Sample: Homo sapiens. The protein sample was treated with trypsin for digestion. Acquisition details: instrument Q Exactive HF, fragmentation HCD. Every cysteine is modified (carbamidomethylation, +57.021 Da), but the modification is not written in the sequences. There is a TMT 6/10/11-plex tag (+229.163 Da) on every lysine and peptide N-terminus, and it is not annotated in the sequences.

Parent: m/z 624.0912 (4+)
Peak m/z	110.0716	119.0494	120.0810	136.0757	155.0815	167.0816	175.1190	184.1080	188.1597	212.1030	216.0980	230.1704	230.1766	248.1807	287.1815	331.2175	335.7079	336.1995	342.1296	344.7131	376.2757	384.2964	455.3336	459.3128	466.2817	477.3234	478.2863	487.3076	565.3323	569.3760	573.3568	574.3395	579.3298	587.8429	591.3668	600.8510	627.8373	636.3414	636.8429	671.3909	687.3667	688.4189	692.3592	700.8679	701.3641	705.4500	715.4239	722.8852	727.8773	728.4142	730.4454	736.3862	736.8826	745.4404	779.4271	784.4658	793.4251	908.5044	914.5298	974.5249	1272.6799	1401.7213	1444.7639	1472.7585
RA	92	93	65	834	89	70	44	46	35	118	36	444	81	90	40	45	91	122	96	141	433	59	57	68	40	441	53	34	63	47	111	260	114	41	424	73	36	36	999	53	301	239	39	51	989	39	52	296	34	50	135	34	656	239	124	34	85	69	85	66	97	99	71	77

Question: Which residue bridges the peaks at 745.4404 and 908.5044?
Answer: A gap of 163.0640 fits tyrosine (Y), residue mass 163.0633.

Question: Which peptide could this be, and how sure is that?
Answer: TFLRPSPEDEAIYGPNTK
ID confidence: very strong, 99%

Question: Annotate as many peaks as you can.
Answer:
ion	m/z
immonium F	120.0810
immonium Y	136.0757
int GP	155.0815
int PN-CO	184.1080
int PN	212.1030
int NT	216.0980
intact tag	230.1704
y_3-H2O^2	287.1815
b_1	331.2175
y_4-H2O^2	335.7079
y_4-NH3^2	336.1995
int PED	342.1296
y_4^2	344.7131
y_1	376.2757
y_2-H2O	459.3128
b_6^2	466.2817
y_2	477.3234
b_2	478.2863
b_3-H2O	573.3568
y_3-NH3	574.3395
b_8^2	579.3298
b_3	591.3668
b_9-H2O^2	627.8373
b_9^2	636.8429
y_4-NH3	671.3909
y_4	688.4189
b_10-H2O^2	692.3592
b_10^2	701.3641
b_11-H2O^2	727.8773
y_5-NH3	728.4142
b_4-NH3	730.4454
b_11^2	736.8826
y_5	745.4404
b_12^2	793.4251
y_6	908.5044
b_6-NH3	914.5298
b_9	1272.6799
b_10	1401.7213
a_11	1444.7639
b_11	1472.7585

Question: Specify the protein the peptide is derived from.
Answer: Tight junction protein 2 (TJP2, Q9UDY2), residues 494 to 511.

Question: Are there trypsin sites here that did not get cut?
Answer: No, none.